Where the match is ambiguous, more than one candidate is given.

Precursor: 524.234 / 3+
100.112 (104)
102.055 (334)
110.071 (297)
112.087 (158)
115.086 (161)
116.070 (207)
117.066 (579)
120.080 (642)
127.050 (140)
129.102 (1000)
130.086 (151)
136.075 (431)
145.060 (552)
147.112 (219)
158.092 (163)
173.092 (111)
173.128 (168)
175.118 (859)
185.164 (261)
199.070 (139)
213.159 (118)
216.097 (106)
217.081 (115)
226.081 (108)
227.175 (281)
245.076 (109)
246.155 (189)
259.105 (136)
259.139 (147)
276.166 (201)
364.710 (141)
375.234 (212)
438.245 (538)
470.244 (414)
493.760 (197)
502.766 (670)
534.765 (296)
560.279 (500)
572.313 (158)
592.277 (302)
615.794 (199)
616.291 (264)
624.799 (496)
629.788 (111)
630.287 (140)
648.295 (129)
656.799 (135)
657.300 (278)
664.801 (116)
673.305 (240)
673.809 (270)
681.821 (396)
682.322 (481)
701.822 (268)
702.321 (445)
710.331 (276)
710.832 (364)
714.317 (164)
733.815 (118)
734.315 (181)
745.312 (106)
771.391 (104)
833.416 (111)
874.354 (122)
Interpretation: SGNEDEFRNM[+15.9949]VTR, confident, 99%
Modifications: oxidation on M10
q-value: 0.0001
Neutral mass: 1569.680 Da
Ions assigned:
100.112 (104) = ?
102.055 (334) = immonium E
110.071 (297) = ?
112.087 (158) = immonium R-NH3
115.086 (161) = ?
116.070 (207) = ?
117.066 (579) = a2
120.080 (642) = immonium F
127.050 (140) = b2-H2O
129.102 (1000) = ?
130.086 (151) = ?
136.075 (431) = ?
145.060 (552) = b2
147.112 (219) = ?
158.092 (163) = y1-NH3
173.092 (111) = ?
173.128 (168) = ?
175.118 (859) = y1
185.164 (261) = ?
199.070 (139) = ?
213.159 (118) = ?
216.097 (106) = ?
217.081 (115) = ?
226.081 (108) = ?
227.175 (281) = ?
245.076 (109) = ?
246.155 (189) = ?
259.105 (136) = b3
259.139 (147) = y2-NH3
276.166 (201) = y2
364.710 (141) = ?
375.234 (212) = y3
438.245 (538) = y7-CH4SO^2
470.244 (414) = y7^2
493.760 (197) = ?
502.766 (670) = y8-CH4SO^2
534.765 (296) = y8^2
560.279 (500) = y9-CH4SO^2
572.313 (158) = y5-CH4SO
592.277 (302) = y9^2
615.794 (199) = ?
616.291 (264) = ?
624.799 (496) = y10-CH4SO^2
629.788 (111) = ?
630.287 (140) = ?
648.295 (129) = ?
656.799 (135) = y10^2
657.300 (278) = ?
664.801 (116) = ?
673.305 (240) = ?
673.809 (270) = ?
681.821 (396) = ?
682.322 (481) = ?
701.822 (268) = ?
702.321 (445) = ?
710.331 (276) = ?
710.832 (364) = ?
714.317 (164) = ?
733.815 (118) = y12-NH3^2
734.315 (181) = y12-NH3^2 iso1
745.312 (106) = ?
771.391 (104) = ?
833.416 (111) = ?
874.354 (122) = ?

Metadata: Species in the dataset: Mycobacterium tuberculosis and Homo sapiens. Sample details: extract: FASP tryptic digest. Digestion protease: trypsin. Mass spectrometer Q Exactive, fragmentation HCD.